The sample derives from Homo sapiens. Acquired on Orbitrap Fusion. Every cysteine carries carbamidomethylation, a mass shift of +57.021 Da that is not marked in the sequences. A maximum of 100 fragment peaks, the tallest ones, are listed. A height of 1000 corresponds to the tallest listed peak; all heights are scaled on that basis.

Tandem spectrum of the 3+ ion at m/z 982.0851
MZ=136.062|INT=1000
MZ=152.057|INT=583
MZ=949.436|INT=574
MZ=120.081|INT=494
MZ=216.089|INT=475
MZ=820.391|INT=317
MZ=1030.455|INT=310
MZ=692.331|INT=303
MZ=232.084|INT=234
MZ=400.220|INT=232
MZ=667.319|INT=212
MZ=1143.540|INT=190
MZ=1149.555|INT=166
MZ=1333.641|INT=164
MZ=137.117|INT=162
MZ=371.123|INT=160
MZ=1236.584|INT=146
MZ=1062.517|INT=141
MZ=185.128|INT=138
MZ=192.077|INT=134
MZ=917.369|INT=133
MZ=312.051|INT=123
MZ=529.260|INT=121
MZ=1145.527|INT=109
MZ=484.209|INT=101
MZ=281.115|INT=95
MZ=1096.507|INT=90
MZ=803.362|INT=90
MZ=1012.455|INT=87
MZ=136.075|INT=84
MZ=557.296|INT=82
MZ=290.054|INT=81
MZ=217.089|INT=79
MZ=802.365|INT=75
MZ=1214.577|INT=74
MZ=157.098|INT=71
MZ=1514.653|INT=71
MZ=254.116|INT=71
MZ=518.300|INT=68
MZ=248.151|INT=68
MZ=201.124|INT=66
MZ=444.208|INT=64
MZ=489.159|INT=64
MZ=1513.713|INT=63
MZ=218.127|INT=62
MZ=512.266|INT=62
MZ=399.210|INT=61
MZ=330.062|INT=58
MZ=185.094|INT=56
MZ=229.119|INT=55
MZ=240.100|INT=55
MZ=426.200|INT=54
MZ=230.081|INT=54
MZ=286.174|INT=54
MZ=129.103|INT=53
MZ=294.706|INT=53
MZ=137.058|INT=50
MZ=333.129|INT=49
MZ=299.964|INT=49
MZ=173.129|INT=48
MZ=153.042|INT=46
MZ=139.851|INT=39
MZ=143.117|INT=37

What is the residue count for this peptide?
24 amino acid residues.

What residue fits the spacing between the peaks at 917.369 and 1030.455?
The step is 113.086; leucine or isoleucine (L/I) has residue mass 113.084 and matches it.

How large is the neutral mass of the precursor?
Result 2943.233 Da; calc: (m/z − 1.00728) × 3.

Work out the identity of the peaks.
  136.075 immonium Y
  157.098 internal PS-CO
  173.129 internal SI-CO
  185.094 internal PS
  185.128 y1
  201.124 internal SI
  229.119 internal DI
  248.151 b2-H2O
  286.174 y2
  400.220 y3
  529.260 y4
  667.319 y11++
  692.331 y5
  803.362 y6-NH3
  820.391 y6
  917.369 b7
  949.436 y7
  1012.455 b8-H2O
  1030.455 b8
  1062.517 y8
  1143.540 b9
  1149.555 y9
  1214.577 b10
  1236.584 y10
  1333.641 y11

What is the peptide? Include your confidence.
K(+8)EYEEDDILAS(ph)DDPSSIEQYENTR(+10) (almost certain, 99%)